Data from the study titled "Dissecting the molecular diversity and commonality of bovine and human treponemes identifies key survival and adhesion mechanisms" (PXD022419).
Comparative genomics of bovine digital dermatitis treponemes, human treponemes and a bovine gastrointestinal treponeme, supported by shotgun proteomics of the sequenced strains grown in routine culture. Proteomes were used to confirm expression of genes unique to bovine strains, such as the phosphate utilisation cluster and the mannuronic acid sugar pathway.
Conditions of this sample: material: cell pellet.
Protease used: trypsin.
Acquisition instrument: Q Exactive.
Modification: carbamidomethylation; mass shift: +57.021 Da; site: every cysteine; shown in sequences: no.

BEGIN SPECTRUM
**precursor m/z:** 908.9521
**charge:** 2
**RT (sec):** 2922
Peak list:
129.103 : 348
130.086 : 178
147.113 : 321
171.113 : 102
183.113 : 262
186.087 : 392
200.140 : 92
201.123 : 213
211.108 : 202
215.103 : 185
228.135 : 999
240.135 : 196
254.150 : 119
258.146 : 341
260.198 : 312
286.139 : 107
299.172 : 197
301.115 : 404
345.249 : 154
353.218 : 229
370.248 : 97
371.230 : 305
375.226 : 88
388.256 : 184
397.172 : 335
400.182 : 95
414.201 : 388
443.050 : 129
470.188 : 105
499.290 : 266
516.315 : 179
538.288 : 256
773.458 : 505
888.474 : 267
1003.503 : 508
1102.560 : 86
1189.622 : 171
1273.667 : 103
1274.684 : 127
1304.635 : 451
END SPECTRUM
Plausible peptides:
* LNADVDSVDDGSLQQLK 99%
Calculated monoisotopic mass: 1815.8850 Da
Error: +2.5 ppm
Matched intensity: 86%
Cleavages seen: 13 of 16
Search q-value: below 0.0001
Order taken from the database: L1-N2, G11-L13
Labelled peaks: 147.113 y(1) | 260.198 y(2) | 388.256 y(3) | 516.315 y(4) | 773.458 y(7) | 888.474 y(8) | 1003.503 y(9) | 1102.560 y(10) | 1189.622 y(11) | 1304.635 y(12) | 228.135 b(2) | 299.172 b(3) | 414.201 b(4) | 129.103 y(1)-H2O | 130.086 y(1)-NH3 | 370.248 y(3)-H2O | 371.230 y(3)-NH3 | 499.290 y(4)-NH3 | 211.108 b(2)-NH3 | 397.172 b(4)-NH3 | 200.140 a(2) | 183.113 SL-H2O internal | 186.087 NA internal | 201.123 SL internal | 215.103 DV internal | 240.135 GSL-H2O internal | 258.146 GSL internal | 286.139 ADV internal | 301.115 NAD internal | 400.182 NADV internal